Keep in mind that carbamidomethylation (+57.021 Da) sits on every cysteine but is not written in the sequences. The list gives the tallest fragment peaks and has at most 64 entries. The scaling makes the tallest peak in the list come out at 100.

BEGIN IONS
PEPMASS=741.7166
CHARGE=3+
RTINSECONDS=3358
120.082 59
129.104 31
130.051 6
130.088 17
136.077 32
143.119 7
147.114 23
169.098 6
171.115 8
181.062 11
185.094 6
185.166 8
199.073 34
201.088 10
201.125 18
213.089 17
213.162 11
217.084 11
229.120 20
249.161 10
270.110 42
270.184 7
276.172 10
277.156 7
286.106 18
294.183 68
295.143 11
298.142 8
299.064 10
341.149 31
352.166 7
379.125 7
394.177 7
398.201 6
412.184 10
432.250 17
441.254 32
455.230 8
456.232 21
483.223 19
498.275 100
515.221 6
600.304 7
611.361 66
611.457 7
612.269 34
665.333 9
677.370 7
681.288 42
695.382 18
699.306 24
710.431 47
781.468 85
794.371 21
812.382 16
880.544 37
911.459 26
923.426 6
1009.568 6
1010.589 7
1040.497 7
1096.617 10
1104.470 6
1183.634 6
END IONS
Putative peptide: PDGAAAESLVESSEVAVIGFFK
Conf.: 0.99
Formula: C100H155N23O34 | Error: +7.8 ppm | Matched intensity: 82% | Protein match: Protein disulfide-isomerase (P4HB, P07237)
Fragment assignments:
Imm-F: 120.082
y1-H2O: 129.104
y1-NH3: 130.088
internal VA-CO: 143.119
y1: 147.114
internal VA: 171.115
a2: 185.094
internal LV-CO: 185.166
internal ES-H2O: 199.073
internal AE: 201.088
internal SL: 201.125
b2: 213.089
internal LV: 213.162
internal ES: 217.084
internal VE: 229.120
b3: 270.110
internal VAV: 270.184
y2-H2O: 276.172
y2-NH3: 277.156
y2: 294.183
b4: 341.149
internal GFF: 352.166
b5-H2O: 394.177
b5: 412.184
y3: 441.254
a6: 455.230
b6: 483.223
y4: 498.275
y5: 611.361
b7: 612.269
b8-H2O: 681.288
b8: 699.306
y6: 710.431
y7: 781.468
b9-H2O: 794.371
b9: 812.382
y8: 880.544
b10: 911.459
y9: 1009.568
b11: 1040.497
y10: 1096.617
y11: 1183.634

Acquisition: This one is from Homo sapiens. How were the ions fragmented? By HCD.